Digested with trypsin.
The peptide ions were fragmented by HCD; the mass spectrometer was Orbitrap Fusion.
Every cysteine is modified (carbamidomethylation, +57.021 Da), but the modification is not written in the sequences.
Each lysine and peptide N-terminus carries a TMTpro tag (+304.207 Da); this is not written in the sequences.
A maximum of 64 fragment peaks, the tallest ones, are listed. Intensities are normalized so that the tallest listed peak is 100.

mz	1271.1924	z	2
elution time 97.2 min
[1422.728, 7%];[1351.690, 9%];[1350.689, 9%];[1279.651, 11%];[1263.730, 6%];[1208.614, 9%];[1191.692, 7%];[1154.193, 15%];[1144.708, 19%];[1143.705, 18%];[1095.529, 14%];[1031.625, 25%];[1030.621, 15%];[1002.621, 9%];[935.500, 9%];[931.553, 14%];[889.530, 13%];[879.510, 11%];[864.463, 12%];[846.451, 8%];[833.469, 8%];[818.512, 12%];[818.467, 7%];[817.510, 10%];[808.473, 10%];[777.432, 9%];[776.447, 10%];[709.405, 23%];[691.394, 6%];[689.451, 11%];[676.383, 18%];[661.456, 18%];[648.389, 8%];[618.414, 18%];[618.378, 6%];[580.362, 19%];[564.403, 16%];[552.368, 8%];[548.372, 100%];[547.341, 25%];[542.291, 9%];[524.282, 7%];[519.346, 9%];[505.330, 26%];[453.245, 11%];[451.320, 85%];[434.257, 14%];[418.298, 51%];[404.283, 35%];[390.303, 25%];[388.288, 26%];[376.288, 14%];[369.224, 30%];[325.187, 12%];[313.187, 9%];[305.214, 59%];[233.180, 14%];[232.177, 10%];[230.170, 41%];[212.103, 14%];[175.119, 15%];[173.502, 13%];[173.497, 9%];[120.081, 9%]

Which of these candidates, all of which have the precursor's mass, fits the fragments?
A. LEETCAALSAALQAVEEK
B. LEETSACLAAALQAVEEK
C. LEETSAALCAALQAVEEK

B, peptide LEETSACLAAALQAVEEK.

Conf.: 99%
Interpreted peaks:
451.320: y1
305.214: cleaved tag
418.298: b1
390.303: a1
547.341: b2
709.405: y3
580.362: y2
676.383: b3
1095.529: b7
864.463: b5
1279.651: b9
879.510: y5
808.473: y4
1351.690: b10 isotope
313.187: int ALQ
777.432: b4
1350.689: b10
519.346: a2
935.500: b6
1208.614: b8
648.389: a3
846.451: b5-18
1191.692: y8
691.394: y3-18